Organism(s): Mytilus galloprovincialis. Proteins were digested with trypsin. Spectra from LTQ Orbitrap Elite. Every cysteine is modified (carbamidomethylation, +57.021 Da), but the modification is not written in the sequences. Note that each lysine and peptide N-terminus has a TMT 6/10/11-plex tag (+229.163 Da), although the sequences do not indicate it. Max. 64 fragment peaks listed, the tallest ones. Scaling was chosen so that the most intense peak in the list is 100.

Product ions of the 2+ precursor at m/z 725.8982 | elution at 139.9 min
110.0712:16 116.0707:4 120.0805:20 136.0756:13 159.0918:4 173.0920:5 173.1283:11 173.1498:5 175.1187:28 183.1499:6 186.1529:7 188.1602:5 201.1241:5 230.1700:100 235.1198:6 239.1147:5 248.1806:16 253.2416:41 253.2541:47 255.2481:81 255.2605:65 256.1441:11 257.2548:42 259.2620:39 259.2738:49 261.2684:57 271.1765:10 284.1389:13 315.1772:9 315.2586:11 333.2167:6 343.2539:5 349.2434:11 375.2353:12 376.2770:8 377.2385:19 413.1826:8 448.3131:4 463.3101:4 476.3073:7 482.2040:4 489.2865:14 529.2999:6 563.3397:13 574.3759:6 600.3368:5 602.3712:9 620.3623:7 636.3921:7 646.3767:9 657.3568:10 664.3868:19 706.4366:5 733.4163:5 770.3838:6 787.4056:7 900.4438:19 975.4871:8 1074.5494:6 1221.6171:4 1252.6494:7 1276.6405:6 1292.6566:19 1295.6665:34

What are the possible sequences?
FVSTPWESLR (confidence 0.99)

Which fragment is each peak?
* 120.0805 = imm F
* 159.0918 = imm W
* 175.1187 = y1
* 230.1700 = tag ion
* 271.1765 = y2-NH3
* 349.2434 = a1
* 375.2353 = y3
* 377.2385 = b1
* 448.3131 = a2
* 476.3073 = b2
* 563.3397 = b3
* 636.3921 = a4
* 646.3767 = b4-H2O
* 664.3868 = b4
* 770.3838 = y6-NH3
* 787.4056 = y6
* 975.4871 = y8
* 1074.5494 = y9